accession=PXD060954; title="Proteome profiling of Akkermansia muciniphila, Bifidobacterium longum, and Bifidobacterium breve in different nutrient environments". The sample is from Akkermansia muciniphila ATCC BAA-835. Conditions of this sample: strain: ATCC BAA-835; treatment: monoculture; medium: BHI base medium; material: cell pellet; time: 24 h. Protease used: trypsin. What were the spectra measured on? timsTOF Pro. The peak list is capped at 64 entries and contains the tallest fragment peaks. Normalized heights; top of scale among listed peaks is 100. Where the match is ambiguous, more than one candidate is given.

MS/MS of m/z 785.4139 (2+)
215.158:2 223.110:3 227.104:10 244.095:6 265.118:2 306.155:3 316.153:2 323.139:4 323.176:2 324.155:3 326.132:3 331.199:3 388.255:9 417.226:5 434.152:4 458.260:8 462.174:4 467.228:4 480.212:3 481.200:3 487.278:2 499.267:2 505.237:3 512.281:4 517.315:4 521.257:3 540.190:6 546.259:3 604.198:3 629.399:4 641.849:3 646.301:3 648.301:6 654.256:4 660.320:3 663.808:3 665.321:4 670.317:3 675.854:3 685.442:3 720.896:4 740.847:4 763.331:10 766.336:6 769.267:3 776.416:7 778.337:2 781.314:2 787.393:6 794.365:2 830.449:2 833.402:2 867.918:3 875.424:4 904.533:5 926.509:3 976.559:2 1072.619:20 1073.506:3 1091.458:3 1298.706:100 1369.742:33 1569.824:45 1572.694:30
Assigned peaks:
- 388.255: y3
- 629.399: y5
- 904.533: y7
- 1072.619: y9
- 1298.706: y11
- 1369.742: y12
- 720.896: y13(2+)
- 794.365: b8
- 480.212: b5-H2O
- 648.301: b7-H2O
- 776.416: parent-H2O(2+)
- 1569.824: parent
- 227.104: internal PE
- 324.155: internal PEP
- 670.317: internal PEPAQF
Plausible peptides:
#1 EAAPEPAQFLQQLK 0.99
Molecular formula: C71H112N18O22
Precursor error: -4.2 ppm
Share of listed intensity explained: 56%
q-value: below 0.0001
Protein: Cobalamin biosynthesis protein CbiX (Amuc_0675, B2UPX7)
Precursor neutral mass: 1568.813 Da